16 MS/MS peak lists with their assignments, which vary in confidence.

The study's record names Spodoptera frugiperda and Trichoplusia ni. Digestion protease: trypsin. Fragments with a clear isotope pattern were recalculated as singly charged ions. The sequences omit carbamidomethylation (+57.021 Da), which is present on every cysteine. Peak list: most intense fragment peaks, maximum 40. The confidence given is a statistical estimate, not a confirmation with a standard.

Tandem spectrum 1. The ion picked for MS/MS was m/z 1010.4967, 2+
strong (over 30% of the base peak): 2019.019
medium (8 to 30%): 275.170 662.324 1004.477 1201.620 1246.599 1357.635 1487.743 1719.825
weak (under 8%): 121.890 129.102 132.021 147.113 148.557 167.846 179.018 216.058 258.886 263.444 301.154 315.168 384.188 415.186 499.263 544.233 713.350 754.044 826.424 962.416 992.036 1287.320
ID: NSVTMLQEIINDYHNTK (confidence 90%)
Marked peaks: 129.10 y1-H2O; 147.11 y1; 301.15 b3; 384.19 b4-H2O; 499.26 y4; 662.32 y5; 1004.48 y8; 1246.60 y10; 1357.64 y11-NH3; 1487.74 y12; 1719.83 y14

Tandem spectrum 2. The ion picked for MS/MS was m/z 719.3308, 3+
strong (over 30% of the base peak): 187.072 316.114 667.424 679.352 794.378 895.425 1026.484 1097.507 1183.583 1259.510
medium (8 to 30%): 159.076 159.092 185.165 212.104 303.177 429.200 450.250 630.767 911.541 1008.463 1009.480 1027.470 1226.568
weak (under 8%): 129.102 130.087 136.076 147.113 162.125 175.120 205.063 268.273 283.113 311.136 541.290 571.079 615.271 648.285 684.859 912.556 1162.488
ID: DAEIVGM[Oxidation]AQQAMTDTQFGAR (confidence 99%)
Marked peaks: 159.08 a2; 175.12 y1; 187.07 b2; 205.06 internal GM[Oxidation]; 303.18 y3; 316.11 b3; 429.20 b4; 450.25 y4; 679.35 y6; 794.38 y7; 895.43 y8; 1008.46 y9-H2O; 1026.48 y9; 1097.51 y10

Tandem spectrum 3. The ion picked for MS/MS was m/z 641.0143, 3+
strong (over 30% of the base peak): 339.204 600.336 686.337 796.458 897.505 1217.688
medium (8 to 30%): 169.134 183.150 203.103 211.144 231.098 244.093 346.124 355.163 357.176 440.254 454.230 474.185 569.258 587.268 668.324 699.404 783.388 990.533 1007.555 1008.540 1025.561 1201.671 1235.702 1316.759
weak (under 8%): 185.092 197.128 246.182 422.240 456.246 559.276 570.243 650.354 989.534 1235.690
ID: TEDQLVPIQTPVPQEVK (confidence 99%)
Marked peaks: 169.13 internal VP-CO; 183.15 internal PI-CO; 197.13 internal VP; 203.10 a2; 211.14 internal PI; 231.10 b2; 244.09 internal DQ; 246.18 y2; 339.20 internal PIQ; 346.12 b3; 355.16 internal PQE; 357.18 internal DQL; 422.24 internal PVPQ; 440.25 y8-H2O^2+; 454.23 internal VPQE; 456.25 internal DQLV; 474.19 b4; 559.28 a5; 569.26 b5-H2O; 570.24 b5-NH3; 587.27 b5; 600.34 y5; 650.35 internal PVPQEV; 668.32 b6-H2O; 686.34 b6; 699.40 y6; 783.39 b7; 796.46 y7; 897.51 y8; 1007.56 y9-H2O; 1008.54 y9-NH3; 1025.56 y9; 1217.69 y11-H2O; 1235.70 y11; 1316.76 y12-H2O

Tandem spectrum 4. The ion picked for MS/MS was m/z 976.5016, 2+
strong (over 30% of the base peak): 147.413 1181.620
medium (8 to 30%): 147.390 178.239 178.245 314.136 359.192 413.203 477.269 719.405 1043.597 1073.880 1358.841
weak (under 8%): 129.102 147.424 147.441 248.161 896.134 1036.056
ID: TPDVTEKPDHIEITQTK (confidence 90%)
Marked peaks: 129.10 y1-H2O; 248.16 y2; 314.14 b3; 359.19 y3-NH3; 413.20 b4; 477.27 y4; 1181.62 y10

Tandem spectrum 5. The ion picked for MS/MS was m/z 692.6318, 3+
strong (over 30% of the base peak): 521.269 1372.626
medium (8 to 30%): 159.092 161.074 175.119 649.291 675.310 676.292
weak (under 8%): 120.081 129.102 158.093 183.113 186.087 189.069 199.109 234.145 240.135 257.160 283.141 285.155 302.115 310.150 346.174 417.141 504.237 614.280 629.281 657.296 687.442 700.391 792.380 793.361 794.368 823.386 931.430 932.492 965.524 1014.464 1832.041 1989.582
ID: GMDDWVPESQHYSYFSK (confidence 90%)
Marked peaks: 120.08 F immonium; 129.10 y1-H2O; 159.09 W immonium; 161.07 a2; 189.07 b2; 234.15 y2; 417.14 internal DDW; 614.28 y5-NH3; 629.28 y10-H2O^2+; 794.37 y6; 931.43 y7; 1372.63 y11

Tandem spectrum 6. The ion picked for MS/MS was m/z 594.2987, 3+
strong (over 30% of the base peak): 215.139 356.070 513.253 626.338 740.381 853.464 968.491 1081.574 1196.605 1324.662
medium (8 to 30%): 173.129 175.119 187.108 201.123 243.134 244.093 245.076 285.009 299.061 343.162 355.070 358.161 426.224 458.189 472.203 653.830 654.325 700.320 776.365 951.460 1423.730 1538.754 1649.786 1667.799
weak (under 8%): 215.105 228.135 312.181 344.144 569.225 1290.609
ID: IEDVQDIDLNLSNHR (confidence 99%)
Marked peaks: 173.13 internal LS-CO; 175.12 y1; 187.11 internal DV-CO; 201.12 internal LS; 215.11 internal DV; 215.14 a2; 228.14 internal VQ; 243.13 b2; 244.09 internal QD; 245.08 internal ED; 312.18 y2; 343.16 internal DVQ; 344.14 internal EDV; 358.16 b3; 426.22 y3; 458.19 internal DVQD; 472.20 internal EDVQ; 513.25 y4; 626.34 y5; 653.83 y11-H2O^2+; 654.33 y11-NH3^2+; 700.32 b6; 740.38 y6; 853.46 y7; 951.46 y8-NH3; 968.49 y8; 1081.57 y9; 1196.61 y10; 1324.66 y11; 1423.73 y12; 1538.75 y13; 1649.79 y14-H2O; 1667.80 y14

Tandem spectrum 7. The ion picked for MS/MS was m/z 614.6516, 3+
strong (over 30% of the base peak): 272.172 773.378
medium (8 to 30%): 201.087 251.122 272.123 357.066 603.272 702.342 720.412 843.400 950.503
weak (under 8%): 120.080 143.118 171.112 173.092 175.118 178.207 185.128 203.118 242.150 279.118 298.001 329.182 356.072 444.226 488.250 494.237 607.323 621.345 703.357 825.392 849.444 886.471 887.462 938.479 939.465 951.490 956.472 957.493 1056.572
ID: AEALQSWGLIAVDTDPR (confidence 99%)
Marked peaks: 143.12 internal GL-CO; 171.11 internal GL; 173.09 a2; 175.12 y1; 185.13 internal AL; 201.09 b2; 242.15 internal LQ; 272.12 b3; 272.17 y2; 329.18 internal LQS; 444.23 internal SWGL; 488.25 y4; 603.27 y5; 702.34 y6; 773.38 y7; 825.39 b8-H2O; 843.40 b8; 886.47 y8; 938.48 b9-H2O; 939.47 b9-NH3; 956.47 b9; 1056.57 y10

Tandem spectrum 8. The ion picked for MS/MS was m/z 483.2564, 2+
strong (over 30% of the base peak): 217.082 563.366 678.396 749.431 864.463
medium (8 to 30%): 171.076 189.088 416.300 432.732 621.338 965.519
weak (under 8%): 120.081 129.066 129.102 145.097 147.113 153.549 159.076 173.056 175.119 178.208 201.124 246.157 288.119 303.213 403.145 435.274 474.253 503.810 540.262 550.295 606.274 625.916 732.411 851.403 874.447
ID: TDADFIRK (confidence 99%)
Marked peaks: 120.08 F immonium; 129.10 y1-H2O; 147.11 y1; 189.09 a2; 217.08 b2; 288.12 b3; 303.21 y2; 403.15 b4; 416.30 y3; 432.73 y7^2+; 474.25 p-H2O^2+; 563.37 y4; 678.40 y5; 732.41 y6-NH3; 749.43 y6; 864.46 y7

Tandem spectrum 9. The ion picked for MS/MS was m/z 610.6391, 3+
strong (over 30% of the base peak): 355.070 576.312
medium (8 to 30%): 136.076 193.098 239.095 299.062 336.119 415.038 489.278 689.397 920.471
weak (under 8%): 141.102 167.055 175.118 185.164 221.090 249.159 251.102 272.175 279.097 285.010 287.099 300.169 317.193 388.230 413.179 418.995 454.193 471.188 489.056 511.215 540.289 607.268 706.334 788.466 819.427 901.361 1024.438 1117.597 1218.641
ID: GYDYITGGGGTVLSTAAAR (confidence 99%)
Marked peaks: 136.08 Y immonium; 175.12 y1; 193.10 a2; 221.09 b2; 300.17 y3-NH3; 317.19 y3; 336.12 b3; 388.23 y4; 489.28 y5; 576.31 y6; 689.40 y7; 788.47 y8; 1024.44 b11-H2O; 1117.60 y13; 1218.64 y14

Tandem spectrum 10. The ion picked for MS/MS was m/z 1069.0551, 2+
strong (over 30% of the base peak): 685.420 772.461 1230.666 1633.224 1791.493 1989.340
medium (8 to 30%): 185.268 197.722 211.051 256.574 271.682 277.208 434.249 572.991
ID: EYLSSLDVASSNVSPLTLNK (confidence 60%)
Marked peaks: 685.42 y6; 772.46 y7; 1230.67 y12

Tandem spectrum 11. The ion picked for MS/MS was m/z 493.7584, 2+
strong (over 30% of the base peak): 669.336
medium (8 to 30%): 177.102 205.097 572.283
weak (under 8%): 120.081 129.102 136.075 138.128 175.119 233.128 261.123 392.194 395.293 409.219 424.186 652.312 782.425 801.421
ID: GFLPYYAR (confidence 99%)
Marked peaks: 120.08 F immonium; 136.08 Y immonium; 175.12 y1; 177.10 a2; 205.10 b2; 233.13 internal PY-CO; 261.12 internal PY; 392.19 y3-NH3; 409.22 y3; 424.19 internal PYY; 572.28 y4; 652.31 y5-NH3; 669.34 y5; 782.43 y6

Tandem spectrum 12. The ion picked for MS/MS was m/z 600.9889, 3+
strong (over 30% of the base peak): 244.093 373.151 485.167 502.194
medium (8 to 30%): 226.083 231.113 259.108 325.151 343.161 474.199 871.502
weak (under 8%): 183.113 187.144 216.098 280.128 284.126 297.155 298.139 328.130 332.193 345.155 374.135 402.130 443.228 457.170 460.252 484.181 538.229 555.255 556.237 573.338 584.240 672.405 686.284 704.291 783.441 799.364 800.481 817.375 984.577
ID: TINDMELLAQVLQGQK (confidence 90%)
Marked peaks: 187.14 a2; 332.19 y3; 443.23 y4-NH3; 460.25 y4; 573.34 y5; 672.41 y6; 686.28 b6-H2O; 704.29 b6; 783.44 y7-NH3; 799.36 b7-H2O; 817.38 b7; 871.50 y8; 984.58 y9

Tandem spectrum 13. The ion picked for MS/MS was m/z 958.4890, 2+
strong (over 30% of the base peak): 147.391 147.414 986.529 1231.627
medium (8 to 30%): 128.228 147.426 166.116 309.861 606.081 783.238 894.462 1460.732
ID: KAQQSAAASSPAGDVASLEK (confidence 60%)
Marked peaks: 986.53 y10; 1231.63 y13; 1460.73 y16

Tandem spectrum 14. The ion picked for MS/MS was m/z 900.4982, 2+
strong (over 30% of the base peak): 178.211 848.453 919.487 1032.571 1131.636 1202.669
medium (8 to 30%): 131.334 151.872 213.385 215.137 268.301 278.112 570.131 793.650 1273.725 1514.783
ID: TLAGPSAAVLAATTDATLR (confidence 90%)
Marked peaks: 215.14 b2; 848.45 y8; 919.49 y9; 1032.57 y10; 1131.64 y11; 1202.67 y12; 1273.73 y13

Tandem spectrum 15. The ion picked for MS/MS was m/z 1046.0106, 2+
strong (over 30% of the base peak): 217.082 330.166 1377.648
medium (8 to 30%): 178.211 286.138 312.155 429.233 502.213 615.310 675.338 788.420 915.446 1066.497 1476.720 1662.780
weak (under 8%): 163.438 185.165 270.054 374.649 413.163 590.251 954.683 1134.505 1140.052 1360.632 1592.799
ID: SEIVADVPVDYDINSTEPK (confidence 90%)
Marked peaks: 217.08 b2; 286.14 internal VAD; 312.16 b3-H2O; 330.17 b3; 429.23 b4; 615.31 b6; 675.34 y6; 788.42 y7; 1066.50 y9; 1360.63 y12-NH3; 1377.65 y12; 1476.72 y13; 1662.78 y15

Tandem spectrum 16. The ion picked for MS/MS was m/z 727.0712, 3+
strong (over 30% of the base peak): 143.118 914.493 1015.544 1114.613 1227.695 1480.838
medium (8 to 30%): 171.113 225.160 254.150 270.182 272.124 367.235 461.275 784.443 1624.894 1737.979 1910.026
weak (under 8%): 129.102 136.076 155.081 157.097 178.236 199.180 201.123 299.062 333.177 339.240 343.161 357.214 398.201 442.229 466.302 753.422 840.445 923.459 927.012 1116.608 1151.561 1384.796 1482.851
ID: GIVGDIGSPGVIVTGEPGIKGEK (confidence 99%)
Marked peaks: 129.10 y1-H2O; 143.12 a2; 155.08 internal PG; 157.10 internal VG; 171.11 b2; 201.12 internal VT; 254.15 internal PGV; 270.18 b3; 272.12 internal VGD; 333.18 y3; 343.16 internal GDIG; 367.24 internal PGVI; 442.23 b5; 461.28 y4; 466.30 internal PGVIV; 784.44 y16^2+; 840.45 y8-NH3; 914.49 y9; 927.01 y19^2+; 1015.54 y10; 1114.61 y11; 1227.70 y12; 1480.84 y15; 1624.89 y17; 1737.98 y18; 1910.03 y20